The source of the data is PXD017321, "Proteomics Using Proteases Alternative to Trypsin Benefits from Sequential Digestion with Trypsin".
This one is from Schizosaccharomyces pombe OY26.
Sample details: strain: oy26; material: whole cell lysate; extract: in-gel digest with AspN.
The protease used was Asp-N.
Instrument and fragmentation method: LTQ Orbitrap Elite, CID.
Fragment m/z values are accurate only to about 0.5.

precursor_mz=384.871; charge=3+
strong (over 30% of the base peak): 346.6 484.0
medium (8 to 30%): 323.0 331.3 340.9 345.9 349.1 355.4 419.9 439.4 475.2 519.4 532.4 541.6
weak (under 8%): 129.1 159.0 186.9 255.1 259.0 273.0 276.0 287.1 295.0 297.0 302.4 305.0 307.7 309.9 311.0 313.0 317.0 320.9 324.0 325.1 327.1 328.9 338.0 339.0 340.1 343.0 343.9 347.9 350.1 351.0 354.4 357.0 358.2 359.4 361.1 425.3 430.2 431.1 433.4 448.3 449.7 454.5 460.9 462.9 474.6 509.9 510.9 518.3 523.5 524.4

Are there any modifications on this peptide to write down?
None.

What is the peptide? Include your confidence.
DAKFRKMWA
P(correct): 99%
Runners-up: none

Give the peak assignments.
419.9 is y(6)(2+), 484.0 is y(7)(2+), 323.0 is y(7)(3+), 519.4 is y(8)(2+), 439.4 is b(7)(2+), 532.4 is b(8)(2+), 355.4 is b(8)(3+), 346.6 is y(5)(2+) or y(8)(3+)

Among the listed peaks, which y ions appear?
y6, y7 and y8.

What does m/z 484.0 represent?
What appears at m/z 484.0 is y(7)(2+), namely the last 7 residues (KFRKMWA), charge 2+.